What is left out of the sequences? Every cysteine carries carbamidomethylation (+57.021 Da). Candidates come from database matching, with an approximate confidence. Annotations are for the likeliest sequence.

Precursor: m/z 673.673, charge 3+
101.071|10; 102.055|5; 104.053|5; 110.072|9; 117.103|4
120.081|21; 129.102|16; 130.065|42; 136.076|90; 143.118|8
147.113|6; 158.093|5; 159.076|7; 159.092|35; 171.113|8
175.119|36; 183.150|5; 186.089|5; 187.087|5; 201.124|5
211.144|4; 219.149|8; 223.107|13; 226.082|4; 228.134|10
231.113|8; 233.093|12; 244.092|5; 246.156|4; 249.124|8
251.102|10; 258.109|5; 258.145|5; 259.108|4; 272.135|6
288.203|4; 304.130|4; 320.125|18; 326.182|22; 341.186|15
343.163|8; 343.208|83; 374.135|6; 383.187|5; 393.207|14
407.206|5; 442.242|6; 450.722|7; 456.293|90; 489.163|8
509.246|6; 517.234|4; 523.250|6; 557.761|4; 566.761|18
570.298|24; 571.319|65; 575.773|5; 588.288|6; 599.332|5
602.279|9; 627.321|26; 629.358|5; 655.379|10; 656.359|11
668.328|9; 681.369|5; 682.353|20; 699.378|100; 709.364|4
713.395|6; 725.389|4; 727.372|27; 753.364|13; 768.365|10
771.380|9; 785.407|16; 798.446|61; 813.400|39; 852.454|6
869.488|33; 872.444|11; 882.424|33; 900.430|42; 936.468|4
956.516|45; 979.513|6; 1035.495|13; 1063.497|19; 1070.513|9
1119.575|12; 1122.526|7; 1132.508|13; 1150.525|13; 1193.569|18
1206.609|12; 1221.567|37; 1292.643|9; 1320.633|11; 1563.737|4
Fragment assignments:
- 175.119: y1+ +R
- 246.156: y2+ +A
- 343.208: y3+ +P
- 456.293: y4+ +I
- 571.319: y5+ +D
- 699.378: y6+ +Q
- 798.446: y7+ +V
- 869.488: y8+ +A
- 956.516: y9+ +S
- 1119.575: y10+ +Y
- 1206.609: y11+ +S
- 272.135: b2+ +DR
- 442.242: b4+ +VA
- 570.298: b5+ +Q
- 627.321: b6+ +G
- 813.400: b7+ +W
- 407.206: b7++
- 900.430: b8+ +S
- 450.722: b8++
- 1063.497: b9+ +Y
- 1150.525: b10+ +S
- 575.773: b10++
- 1221.567: b11+ +A
- 1320.633: b12+ +V
- 158.093: y1-NH3+
- 326.182: y3-NH3+
- 681.369: y6-H2O+
- 682.353: y6-NH3+
- 341.186: y6-H2O++
- 852.454: y8-NH3+
- 882.424: b8-H2O+
- 523.250: b9-H2O++
- 1132.508: b10-H2O+
- 566.761: b10-H2O++
- 602.279: b11-H2O++
- 785.407: a7+
- 1035.495: a9+
- 1122.526: a10+
- 1193.569: a11+
- 1292.643: a12+
- 143.118: internal VA-CO
- 159.076: internal SA
- 171.113: internal VA
- 183.150: internal IP-CO
- 186.089: internal QG
- 211.144: internal IP
- 223.107: internal SY-CO
- 228.134: internal VQ
- 233.093: internal SY-H2O
- 244.092: internal QD
- 251.102: internal SY
- 258.145: internal SAV
- 343.163: internal VQD
- 101.071: imm(Q)
- 136.076: imm(Y)
- 159.092: imm(W)
Putative IDs:
1) DRVAQGWSYSAVQDIPAR (prob. 99%)
Elemental formula: C88H135N27O28
Calculated monoisotopic mass: 2017.9970 Da
Share of listed intensity explained: 76%
Cleavages seen: 15 of 17
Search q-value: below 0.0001
Source protein: Ryanodine receptor 1 (Ryr1, E9PZQ0)
Taxon: Mus musculus
Neutral mass: 2017.997 Da

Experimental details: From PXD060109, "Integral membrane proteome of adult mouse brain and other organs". The sample originates from Mus musculus. Sample details: genotype: wild type; material: skeletal muscle; extract: integral membrane fraction (carbonate-extracted); time: adult. Proteins were digested with trypsin.